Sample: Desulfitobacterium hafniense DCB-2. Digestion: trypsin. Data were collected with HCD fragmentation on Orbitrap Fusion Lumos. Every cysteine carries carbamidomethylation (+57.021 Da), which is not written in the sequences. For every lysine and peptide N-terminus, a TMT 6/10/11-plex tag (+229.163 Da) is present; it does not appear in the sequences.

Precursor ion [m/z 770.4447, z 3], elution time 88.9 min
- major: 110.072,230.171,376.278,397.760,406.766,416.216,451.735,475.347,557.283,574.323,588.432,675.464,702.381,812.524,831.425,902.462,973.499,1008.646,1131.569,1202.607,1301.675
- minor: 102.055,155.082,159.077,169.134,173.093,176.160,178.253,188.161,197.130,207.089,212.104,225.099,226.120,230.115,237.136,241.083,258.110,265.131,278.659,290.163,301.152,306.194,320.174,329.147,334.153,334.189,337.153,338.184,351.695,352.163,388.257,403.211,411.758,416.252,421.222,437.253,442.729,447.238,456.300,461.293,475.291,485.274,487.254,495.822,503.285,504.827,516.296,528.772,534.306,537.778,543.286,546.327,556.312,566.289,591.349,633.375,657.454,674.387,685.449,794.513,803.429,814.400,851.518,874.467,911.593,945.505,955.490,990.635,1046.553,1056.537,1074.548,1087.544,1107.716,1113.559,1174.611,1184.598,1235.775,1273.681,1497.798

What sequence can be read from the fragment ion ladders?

Converting the precursor at m/z 770.4447 (3+) to neutral mass gives 2308.312 Da.

y series | from C-terminus | start H2O + H+ (19.018):
y1 376.278: +357.260 = K(+229.16)
y2 475.347: +99.069 = V
y3 588.432: +113.085 = L/I
y4 675.464: +87.032 = S
y5 812.524: +137.060 = H
y6 911.593: +99.069 = V
y7 1008.646: +97.053 = P
y8 1107.716: +99.070 = V
y? 1235.775: +128.059 = possibly Q, or A + G (order not shown)
From the last y ion to the intact peptide (MH+): 1073.54 = a gap of unknown composition

b series, reading in from the N-terminus, initial value a proton (1.007):
b1 416.252: +415.245 = W with the terminal +229.16
b2 503.285: +87.033 = S
b3 574.323: +71.038 = A
b4 702.381: +128.058 = Q
b5 831.425: +129.044 = E
b6 902.462: +71.037 = A
b7 973.499: +71.037 = A
b8 1074.548: +101.049 = T
b9 1131.569: +57.021 = G
b10 1202.607: +71.038 = A
b11 1301.675: +99.068 = V
b13 1497.798: +196.123 = possibly P + V (order not shown)

The matching peptide is WSAQEAATGAVPVHSLVK; 2308.295 Da is its calculated mass. Caveat: nothing in these steps tells L from I.

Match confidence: confident
Labelled peaks: 675.46 is y(4)+, 831.43 is b(5)+, 1202.61 is b(10)+, 1008.65 is y(7)+, 902.46 is b(6)+, 376.28 is y(1)+, 110.07 is immonium H, 475.35 is y(2)+, 702.38 is b(4)+, 812.52 is y(5)+, 588.43 is y(3)+, 973.50 is b(7)+, 230.17 is intact tag, 1131.57 is b(9)+, 406.77 is y(5)++, 574.32 is b(3)+, 1301.68 is b(11)+, 397.76 is y(5)-H2O++, 1174.61 is a(10)+, 503.29 is b(2)+, 225.10 is internal HS, 1074.55 is b(8)+, 416.25 is b(1)+, 334.19 is internal PVH, 169.13 is internal VP-CO, 911.59 is y(6)+, 1113.56 is b(9)-H2O+, 504.83 is y(7)++, 421.22 is internal PVHS, 803.43 is a(5)+, 230.12 is internal ATG, 633.38 is internal PVHSLV, 237.14 is internal VH, 534.31 is internal PVHSL, 258.11 is internal QE, 990.64 is y(7)-H2O+, 159.08 is internal SA, 437.25 is internal VHSL, 674.39 is a(4)+, 657.45 is y(4)-H2O+, 1273.68 is a(11)+, 338.18 is internal HSL, 794.51 is y(5)-H2O+, 556.31 is b(3)-H2O+, 212.10 is internal ATG-H2O, 495.82 is y(7)-H2O++, 388.26 is a(1)+, 102.06 is immonium E, 874.47 is a(6)+, 945.51 is a(7)+, 155.08 is internal AT-H2O, 197.13 is internal VP, 1235.78 is y(10)+, 1497.80 is b(13)+, 1184.60 is b(10)-H2O+, 301.15 is internal AATG, 546.33 is a(3)+, 207.09 is internal HS-H2O, 1056.54 is b(8)-H2O+, 475.29 is a(2)+, 173.09 is internal AT, 456.30 is y(6)++, 329.15 is internal AQE, 1107.72 is y(8)+, 814.40 is b(5)-NH3+, 485.27 is b(2)-H2O+, 1046.55 is a(8)+, 955.49 is b(7)-H2O+, 320.17 is internal HSL-H2O